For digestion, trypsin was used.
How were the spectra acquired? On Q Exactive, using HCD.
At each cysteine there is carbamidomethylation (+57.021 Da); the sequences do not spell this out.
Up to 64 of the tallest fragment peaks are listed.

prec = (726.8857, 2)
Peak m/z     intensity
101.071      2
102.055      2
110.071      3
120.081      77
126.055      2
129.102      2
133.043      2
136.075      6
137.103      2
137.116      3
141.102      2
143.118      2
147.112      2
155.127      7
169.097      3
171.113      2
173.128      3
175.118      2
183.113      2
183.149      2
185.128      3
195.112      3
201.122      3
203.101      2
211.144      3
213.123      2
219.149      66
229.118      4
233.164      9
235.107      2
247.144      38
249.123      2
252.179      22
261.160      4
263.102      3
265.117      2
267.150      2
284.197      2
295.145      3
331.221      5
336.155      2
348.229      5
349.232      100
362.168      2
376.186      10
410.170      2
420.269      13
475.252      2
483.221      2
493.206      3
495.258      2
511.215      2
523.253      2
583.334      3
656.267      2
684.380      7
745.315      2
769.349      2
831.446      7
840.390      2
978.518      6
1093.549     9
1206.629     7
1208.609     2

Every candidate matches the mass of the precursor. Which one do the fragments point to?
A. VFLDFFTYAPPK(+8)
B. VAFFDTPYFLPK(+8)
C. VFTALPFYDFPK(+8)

The peptide is VFLDFFTYAPPK(+8) (A). In terms of matched b and y ions, the counts are 12 for A, 3 for B and 4 for C.

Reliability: firm
Labelled peaks: 155.13 y1 | 252.18 y2 | 349.23 y3 | 420.27 y4 | 583.33 y5 | 684.38 y6 | 831.45 y7 | 978.52 y8 | 1093.55 y9 | 1206.63 y10 | 247.14 b2 | 475.25 b4 | 137.12 y1-H2O | 331.22 y3-H2O | 219.15 a2 | 141.10 internal AP-CO | 169.10 internal AP | 195.11 internal PP | 201.12 internal LD-CO | 229.12 internal LD | 233.16 internal FL-CO | 235.11 internal YA | 249.12 internal FT | 261.16 internal FL | 263.10 internal DF | 265.12 internal TY | 267.15 internal FF-CO | 295.15 internal FF | 336.16 internal TYA | 376.19 internal FLD | 410.17 internal DFF | 483.22 internal FTYA | 511.22 internal DFFT | 523.25 internal FLDF | 120.08 imm F | 136.08 imm Y